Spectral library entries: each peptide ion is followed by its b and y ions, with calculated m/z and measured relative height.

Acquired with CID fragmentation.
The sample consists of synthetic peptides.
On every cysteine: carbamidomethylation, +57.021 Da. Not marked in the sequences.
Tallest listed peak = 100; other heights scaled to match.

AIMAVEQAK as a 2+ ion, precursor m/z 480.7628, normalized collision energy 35
147.113 2 y1
185.128 23 b2
218.150 2 y2
316.169 16 b3
323.182 1 y6^2+
346.208 7 y3
387.206 22 b4
388.702 75 y7^2+
445.244 2 y8^2+
475.251 19 y4
486.274 4 b5
574.320 33 y5
615.317 6 b6
645.357 45 y6
743.376 4 b7
776.397 100 y7
814.413 8 b8
889.481 1 y8

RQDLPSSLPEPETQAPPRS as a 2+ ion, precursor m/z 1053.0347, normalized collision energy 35
359.204 1 y3
400.194 57 b3
456.257 11 y4
513.278 17 b4
527.294 7 y5
556.273 1 y10^2+
562.291 1 b10^2+
604.799 1 y11^2+
610.331 1 b5
655.352 3 y6
661.341 1 y12^2+
675.338 1 b12^2+
697.363 3 b6
748.373 1 y14^2+
756.400 43 y7
784.395 6 b7
825.410 2 b15^2+
853.441 2 y16^2+
873.936 1 b16^2+
885.442 1 y8
897.479 16 b8
910.955 1 y17^2+
922.463 1 b17^2+
974.984 1 y18^2+
982.495 100 y9
994.532 4 b9
1000.513 39 b18^2+
1111.538 1 y10
1123.574 69 b10
1208.591 31 y11
1220.627 1 b11
1321.675 11 y12
1349.670 26 b12
1408.707 5 y13
1450.717 2 b13
1495.739 3 y14
1578.776 5 b14
1592.792 34 y15
1649.813 18 b15
1705.875 65 y16
1746.866 1 b16
1820.902 6 y17
1843.918 1 b17
1948.961 2 y18

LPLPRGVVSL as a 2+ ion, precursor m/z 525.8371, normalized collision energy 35
211.144 17 b2
219.134 23 y2
289.195 1 b5^2+
317.705 1 b6^2+
318.202 3 y3
324.228 14 b3
364.227 1 y7^2+
367.240 3 b7^2+
416.774 11 b8^2+
417.271 5 y4
420.769 10 y8^2+
421.281 3 b4
460.290 50 b9^2+
469.295 100 y9^2+
474.292 3 y5
577.382 3 b5
630.393 2 y6
634.404 1 b6
727.446 67 y7
733.472 14 b7
832.540 44 b8
840.530 23 y8
919.572 14 b9
937.583 9 y9

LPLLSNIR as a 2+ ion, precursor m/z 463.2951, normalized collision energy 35
175.119 1 y1
211.144 11 b2
245.143 1 y4^2+
288.203 1 y2
301.685 1 y5^2+
324.228 11 b3
358.227 3 y6^2+
402.246 3 y3
406.753 100 y7^2+
437.312 7 b4
489.278 29 y4
524.344 1 b5
602.362 24 y5
638.387 1 b6
715.446 30 y6
751.471 1 b7
812.499 6 y7

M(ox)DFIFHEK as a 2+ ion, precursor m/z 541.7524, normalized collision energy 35
263.070 42 b2
276.155 16 y2
337.187 1 y5^2+
404.178 3 b6^2+
410.138 62 b3
410.721 34 y6^2+
413.214 35 y3
468.235 8 y7^2+
468.700 8 b7^2+
523.222 57 b4
560.283 100 y4
670.291 11 b5
673.367 77 y5
807.349 24 b6
820.435 76 y6
935.462 13 y7
936.392 22 b7

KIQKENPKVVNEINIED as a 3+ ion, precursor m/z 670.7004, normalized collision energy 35
242.186 1 b2
263.087 5 y2
314.195 1 b5^2+
370.245 1 b3
371.216 1 b6^2+
376.171 2 y3
483.790 1 b8^2+
490.214 3 y4
498.340 1 b4
533.324 2 b9^2+
586.812 1 y10^2+
603.298 1 y5
627.382 27 b5
635.338 2 y11^2+
639.880 4 b11^2+
692.359 1 y12^2+
704.401 5 b12^2+
732.341 1 y6
741.425 1 b6
760.943 29 b13^2+
817.965 54 b14^2+
820.928 1 y14^2+
838.478 1 b7
846.384 1 y7
874.507 100 b15^2+
884.957 1 y15^2+
939.028 11 b16^2+
941.499 4 y16^2+
945.452 1 y8
966.573 1 b8
1044.521 1 y9
1065.641 1 b9
1164.710 1 b10
1172.616 1 y10
1269.668 1 y11
1278.753 1 b11
1407.795 1 b12
1512.754 1 y13
1520.880 1 b13